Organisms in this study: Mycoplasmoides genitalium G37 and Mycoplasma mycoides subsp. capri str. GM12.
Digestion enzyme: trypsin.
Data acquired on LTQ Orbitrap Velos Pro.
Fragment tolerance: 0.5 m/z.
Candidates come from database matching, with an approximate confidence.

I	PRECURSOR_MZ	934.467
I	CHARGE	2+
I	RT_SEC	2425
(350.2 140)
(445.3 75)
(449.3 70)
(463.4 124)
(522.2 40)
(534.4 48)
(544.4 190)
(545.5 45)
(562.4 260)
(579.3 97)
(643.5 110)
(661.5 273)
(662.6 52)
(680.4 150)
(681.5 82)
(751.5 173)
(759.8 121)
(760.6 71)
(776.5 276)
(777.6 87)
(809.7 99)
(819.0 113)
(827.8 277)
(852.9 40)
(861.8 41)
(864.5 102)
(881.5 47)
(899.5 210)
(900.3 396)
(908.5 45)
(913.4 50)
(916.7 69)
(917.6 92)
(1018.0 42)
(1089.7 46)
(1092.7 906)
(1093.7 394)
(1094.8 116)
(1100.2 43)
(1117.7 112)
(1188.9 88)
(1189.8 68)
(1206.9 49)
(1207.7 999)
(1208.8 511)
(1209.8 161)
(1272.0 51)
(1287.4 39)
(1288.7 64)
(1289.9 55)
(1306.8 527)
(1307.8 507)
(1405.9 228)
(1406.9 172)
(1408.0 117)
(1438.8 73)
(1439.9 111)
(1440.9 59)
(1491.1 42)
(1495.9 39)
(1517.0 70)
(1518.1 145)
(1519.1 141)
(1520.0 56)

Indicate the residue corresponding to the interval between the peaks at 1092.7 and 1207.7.
The match is aspartate (D): gap 115.0, residue mass 115.0.

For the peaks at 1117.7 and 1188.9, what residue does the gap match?
A residue mass of 71.0, that of alanine (A), matches the observed gap of 71.2.

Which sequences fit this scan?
{"SYVIVVDPMLATGGSAC(cam)K": "99%"}

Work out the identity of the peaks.
m/z 579.3: y6
m/z 680.4: y7
m/z 751.5: y8
m/z 864.5: y9
m/z 1092.7: y11
m/z 1207.7: y12
m/z 1306.8: y13
m/z 1405.9: y14
m/z 809.7: y16^2
m/z 350.2: b3
m/z 463.4: b4
m/z 562.4: b5
m/z 661.5: b6
m/z 776.5: b7
m/z 1117.7: b10
m/z 1188.9: b11
m/z 1491.1: b15
m/z 1288.7: y13-18
m/z 445.3: b4-18
m/z 544.4: b5-18
m/z 643.5: b6-18
m/z 1272.0: b12-18
m/z 534.4: a5
m/z 1089.7: a10
m/z 545.5: b5-18 M+1
m/z 681.5: y7 M+1
m/z 777.6: b7 M+1
m/z 1093.7: y11 M+1
m/z 1189.8: b11 M+1
m/z 1208.8: y12 M+1
m/z 1307.8: y13 M+1
m/z 1406.9: y14 M+1

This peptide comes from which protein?
Uracil phosphoribosyltransferase (upp, Q6MS86, Mycoplasma mycoides), residues 123 to 140.